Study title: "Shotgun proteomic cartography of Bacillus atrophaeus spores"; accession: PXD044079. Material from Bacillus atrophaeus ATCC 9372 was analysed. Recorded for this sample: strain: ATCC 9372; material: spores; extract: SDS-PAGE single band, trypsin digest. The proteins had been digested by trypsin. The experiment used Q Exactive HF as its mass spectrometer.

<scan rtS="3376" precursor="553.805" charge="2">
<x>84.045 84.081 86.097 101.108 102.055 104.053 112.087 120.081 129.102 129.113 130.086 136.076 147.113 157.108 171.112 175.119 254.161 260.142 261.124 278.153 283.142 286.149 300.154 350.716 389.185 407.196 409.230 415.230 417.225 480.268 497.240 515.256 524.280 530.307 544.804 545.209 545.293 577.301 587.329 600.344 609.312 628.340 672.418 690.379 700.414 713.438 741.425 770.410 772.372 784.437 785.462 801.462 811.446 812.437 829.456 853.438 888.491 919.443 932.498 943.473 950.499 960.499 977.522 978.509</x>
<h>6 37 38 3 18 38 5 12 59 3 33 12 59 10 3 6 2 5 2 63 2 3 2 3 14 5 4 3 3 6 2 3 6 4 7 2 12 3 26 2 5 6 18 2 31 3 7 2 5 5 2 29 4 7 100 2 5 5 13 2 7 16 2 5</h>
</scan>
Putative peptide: RPYLGIEMK
Confidence: 99%
Not ruled out: none found
Modifications: none
Monoisotopic mass: 1105.5954 Da
Explained intensity: 86%
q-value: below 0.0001
Source protein: Membrane serine protease Do (BATR1942_18270, A0ABN3ZEK9)
Position in protein: 292-300
Organism: Bacillus atrophaeus
What each peak is: 84.05 [imm(E-H2O)]; 84.08 [imm(K-NH3)]; 86.10 [imm(L/I)]; 101.11 [imm(K)]; 102.06 [imm(E)]; 104.05 [imm(M)]; 112.09 [imm(R-NH3)]; 129.10 [y1-H2O]; 129.11 [a1]; 130.09 [y1-NH3]; 136.08 [imm(Y)]; 147.11 [y1]; 171.11 [internal LG]; 254.16 [b2]; 260.14 [y2-H2O]; 261.12 [y2-NH3]; 278.15 [y2]; 300.15 [internal GIE]; 389.19 [y3-H2O]; 407.20 [y3]; 415.23 [b7++]; 417.23 [b3]; 530.31 [b4]; 544.80 [parent-H2O++]; 545.29 [parent-NH3++]; 577.30 [y5]; 587.33 [b5]; 672.42 [a6]; 690.38 [y6]; 700.41 [b6]; 801.46 [a7]; 811.45 [b7-H2O]; 812.44 [b7-NH3]; 829.46 [b7]; 853.44 [y7]; 932.50 [y8-H2O]; 943.47 [b8-NH3]; 950.50 [y8]; 960.50 [b8]